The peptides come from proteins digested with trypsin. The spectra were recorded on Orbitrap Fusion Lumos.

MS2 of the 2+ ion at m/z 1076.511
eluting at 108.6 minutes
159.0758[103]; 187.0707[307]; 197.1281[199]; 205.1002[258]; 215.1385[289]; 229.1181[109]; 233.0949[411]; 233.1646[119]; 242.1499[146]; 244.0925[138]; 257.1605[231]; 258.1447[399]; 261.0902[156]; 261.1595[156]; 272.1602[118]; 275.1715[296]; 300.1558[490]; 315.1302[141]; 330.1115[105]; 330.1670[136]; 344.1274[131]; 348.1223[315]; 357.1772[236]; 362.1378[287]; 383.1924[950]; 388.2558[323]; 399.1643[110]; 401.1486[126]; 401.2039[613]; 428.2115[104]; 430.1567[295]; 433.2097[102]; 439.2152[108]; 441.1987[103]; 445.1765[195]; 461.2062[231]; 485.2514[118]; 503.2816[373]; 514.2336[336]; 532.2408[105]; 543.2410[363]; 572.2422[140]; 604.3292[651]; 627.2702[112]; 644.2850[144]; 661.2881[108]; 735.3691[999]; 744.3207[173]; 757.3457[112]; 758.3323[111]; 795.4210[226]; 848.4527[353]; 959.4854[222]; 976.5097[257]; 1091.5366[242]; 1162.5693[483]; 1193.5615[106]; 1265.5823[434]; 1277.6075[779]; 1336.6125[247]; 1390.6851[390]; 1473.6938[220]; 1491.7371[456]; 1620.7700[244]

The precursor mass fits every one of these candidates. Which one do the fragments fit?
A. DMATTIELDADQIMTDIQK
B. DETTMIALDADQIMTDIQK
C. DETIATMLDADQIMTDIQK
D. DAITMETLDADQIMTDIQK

The answer is D, DAITMETLDADQIMTDIQK. Tally of matched b and y ions: 11 for A, 11 for B, 11 for C and 18 for D.

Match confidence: near certain
Identified fragments: y2 = 275.1715, y3 = 388.2558, y4 = 503.2816, y5 = 604.3292, y6 = 735.3691, y7 = 848.4527, y8 = 976.5097, y9 = 1091.5366, y10 = 1162.5693, y11 = 1277.6075, y12 = 1390.6851, y13 = 1491.7371, y14 = 1620.7700, b2 = 187.0707, b3 = 300.1558, b4 = 401.2039, b5 = 532.2408, b6 = 661.2881, y2-18 = 257.1605, y2-17 = 258.1447, y8-17 = 959.4854, b4-18 = 383.1924, b5-18 = 514.2336, b7-18 = 744.3207, a2 = 159.0758, a3 = 272.1602, int(IT-18) = 197.1281, int(TM-28) = 205.1002, int(IT) = 215.1385, int(LD) = 229.1181, int(TM) = 233.0949, int(QI) = 242.1499, int(DQ) = 244.0925, int(ME) = 261.0902, int(ADQ) = 315.1302, int(MTD-18) = 330.1115, int(TLD) = 330.1670, int(TME-18) = 344.1274, int(MTD) = 348.1223, int(DQI) = 357.1772, int(TME) = 362.1378, int(ADQI) = 428.2115, int(DADQ) = 430.1567, int(IMTD) = 461.2062